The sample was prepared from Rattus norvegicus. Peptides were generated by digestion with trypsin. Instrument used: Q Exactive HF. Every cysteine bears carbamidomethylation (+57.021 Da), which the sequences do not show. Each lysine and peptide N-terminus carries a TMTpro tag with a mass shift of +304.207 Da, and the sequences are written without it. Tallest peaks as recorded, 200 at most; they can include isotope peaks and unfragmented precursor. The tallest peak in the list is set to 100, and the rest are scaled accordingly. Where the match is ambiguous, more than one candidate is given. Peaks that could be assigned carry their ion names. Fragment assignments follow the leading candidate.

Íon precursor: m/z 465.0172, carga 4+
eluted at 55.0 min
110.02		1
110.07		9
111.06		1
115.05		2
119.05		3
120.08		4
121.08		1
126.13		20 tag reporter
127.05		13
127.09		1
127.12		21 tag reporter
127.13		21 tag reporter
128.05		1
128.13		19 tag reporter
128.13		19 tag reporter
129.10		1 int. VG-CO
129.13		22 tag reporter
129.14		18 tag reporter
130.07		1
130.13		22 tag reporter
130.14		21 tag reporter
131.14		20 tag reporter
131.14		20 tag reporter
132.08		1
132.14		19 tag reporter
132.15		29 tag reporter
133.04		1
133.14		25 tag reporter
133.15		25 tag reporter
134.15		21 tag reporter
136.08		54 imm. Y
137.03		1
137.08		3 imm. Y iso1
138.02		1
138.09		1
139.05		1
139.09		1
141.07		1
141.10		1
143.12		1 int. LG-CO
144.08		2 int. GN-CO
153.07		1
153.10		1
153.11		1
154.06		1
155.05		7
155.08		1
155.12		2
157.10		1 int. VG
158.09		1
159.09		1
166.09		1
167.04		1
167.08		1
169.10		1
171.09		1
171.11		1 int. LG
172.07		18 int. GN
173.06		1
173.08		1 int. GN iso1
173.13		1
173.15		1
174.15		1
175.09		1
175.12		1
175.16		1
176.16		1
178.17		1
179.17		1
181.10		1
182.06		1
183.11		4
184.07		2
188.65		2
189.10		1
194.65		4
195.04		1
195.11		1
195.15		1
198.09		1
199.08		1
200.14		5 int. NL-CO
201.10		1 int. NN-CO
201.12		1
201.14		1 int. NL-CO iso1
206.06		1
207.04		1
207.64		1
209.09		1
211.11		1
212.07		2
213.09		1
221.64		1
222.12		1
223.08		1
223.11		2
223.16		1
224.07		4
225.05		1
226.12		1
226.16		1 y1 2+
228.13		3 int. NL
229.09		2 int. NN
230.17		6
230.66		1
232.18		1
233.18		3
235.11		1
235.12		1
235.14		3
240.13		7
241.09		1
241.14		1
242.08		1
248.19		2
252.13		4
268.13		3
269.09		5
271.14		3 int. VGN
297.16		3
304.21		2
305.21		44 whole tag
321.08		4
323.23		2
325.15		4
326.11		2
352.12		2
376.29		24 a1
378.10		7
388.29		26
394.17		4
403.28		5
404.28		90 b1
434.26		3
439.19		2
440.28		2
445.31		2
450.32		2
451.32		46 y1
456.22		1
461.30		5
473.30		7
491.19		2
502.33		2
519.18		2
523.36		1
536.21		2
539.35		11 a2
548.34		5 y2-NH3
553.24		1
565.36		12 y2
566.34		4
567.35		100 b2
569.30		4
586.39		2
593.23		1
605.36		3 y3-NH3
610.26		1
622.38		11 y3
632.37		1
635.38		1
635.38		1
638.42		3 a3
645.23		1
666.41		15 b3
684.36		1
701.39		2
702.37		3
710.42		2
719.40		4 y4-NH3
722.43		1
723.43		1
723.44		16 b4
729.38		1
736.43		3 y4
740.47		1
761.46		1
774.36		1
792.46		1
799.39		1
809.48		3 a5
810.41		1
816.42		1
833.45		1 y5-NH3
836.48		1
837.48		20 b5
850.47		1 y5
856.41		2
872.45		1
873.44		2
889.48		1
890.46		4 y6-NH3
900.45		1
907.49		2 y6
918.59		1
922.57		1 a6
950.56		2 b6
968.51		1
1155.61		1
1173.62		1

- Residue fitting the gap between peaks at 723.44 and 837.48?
  The peaks are 114.04 apart, matching asparagine (N) with residue mass 114.04.

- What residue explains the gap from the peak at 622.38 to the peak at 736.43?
  The gap amounts to 114.05; the matching residue is asparagine (N) at residue mass 114.04.

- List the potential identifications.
  VYVGNLGNNGNK, firm, 99%

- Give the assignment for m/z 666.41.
  m/z 666.41 corresponds to b3, i.e. the first 3 residues (VYV), charge 1+.

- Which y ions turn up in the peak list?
  y1, y2, y3, y4, y5 and y6.

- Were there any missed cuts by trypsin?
  No missed sites.

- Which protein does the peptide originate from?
  Serine/arginine-rich splicing factor 3 (Srsf3, Q0ZFS8), residues 12 to 23; it is shared, with other genes numbering 1.